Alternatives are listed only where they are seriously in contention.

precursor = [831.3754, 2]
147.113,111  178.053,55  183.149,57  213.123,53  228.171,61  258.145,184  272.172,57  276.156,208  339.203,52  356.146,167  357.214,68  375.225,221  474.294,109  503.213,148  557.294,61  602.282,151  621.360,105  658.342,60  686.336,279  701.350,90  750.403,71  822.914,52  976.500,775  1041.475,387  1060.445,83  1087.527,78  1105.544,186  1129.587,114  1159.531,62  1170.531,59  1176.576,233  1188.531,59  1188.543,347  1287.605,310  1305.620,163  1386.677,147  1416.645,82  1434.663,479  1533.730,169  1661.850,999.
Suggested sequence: C[+57.0215]GEDASEAQEVTIPR
ID confidence: 50%
Fragment annotation: 272.172 y2+ | 1129.587 y10+

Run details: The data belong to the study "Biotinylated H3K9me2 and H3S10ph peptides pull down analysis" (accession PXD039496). The sample is from Mus musculus. Experimental condition: strain: EGFP-SSC cell line; material: spermatogonial stem cell lysate; treatment: H3S10ph peptide bait; time: 48 h differentiation co-culture; extract: biotin-streptavidin peptide pull-down, on-bead digest. Protease: trypsin. MS instrument: Orbitrap Fusion Lumos. Where isotope peaks gave a fragment's charge, it was converted to its singly charged m/z.